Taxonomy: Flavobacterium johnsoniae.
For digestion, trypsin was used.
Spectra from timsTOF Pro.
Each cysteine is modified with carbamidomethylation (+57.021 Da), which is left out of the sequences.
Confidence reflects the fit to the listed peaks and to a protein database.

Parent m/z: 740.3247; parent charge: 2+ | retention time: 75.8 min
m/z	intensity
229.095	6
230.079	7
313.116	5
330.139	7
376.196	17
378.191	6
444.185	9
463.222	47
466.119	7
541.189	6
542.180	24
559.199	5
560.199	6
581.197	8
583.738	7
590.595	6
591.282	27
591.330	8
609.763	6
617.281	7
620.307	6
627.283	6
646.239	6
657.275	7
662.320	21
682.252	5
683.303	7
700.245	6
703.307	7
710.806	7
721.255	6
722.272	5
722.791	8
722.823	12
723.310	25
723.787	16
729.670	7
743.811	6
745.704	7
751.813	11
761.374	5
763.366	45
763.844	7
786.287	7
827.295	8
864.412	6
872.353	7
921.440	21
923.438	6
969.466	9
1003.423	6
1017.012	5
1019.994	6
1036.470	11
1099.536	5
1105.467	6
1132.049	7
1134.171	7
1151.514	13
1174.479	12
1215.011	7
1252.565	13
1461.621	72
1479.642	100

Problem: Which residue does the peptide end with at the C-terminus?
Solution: That is arginine (R).

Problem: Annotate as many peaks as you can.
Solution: y4 (376.196), y5 +S (463.222), y6 +Q (591.282), y7 +A (662.320), y8 +T (763.366), y9 +T (864.412), y10 +G (921.440), y11 +D (1036.470), y14++ +NTN (683.303), b2 +NN (229.095), b3 +T (330.139), b4 +N (444.185), y13-H2O++ (617.281), b3-NH3 (313.116), b5-NH3 (542.180), b7-NH3 (700.245), b9-NH3 (872.353), b12-NH3 (1174.479), precursor (1479.642)

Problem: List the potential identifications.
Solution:
* NNTNDGTTAQSSGGR (prob. 0.99)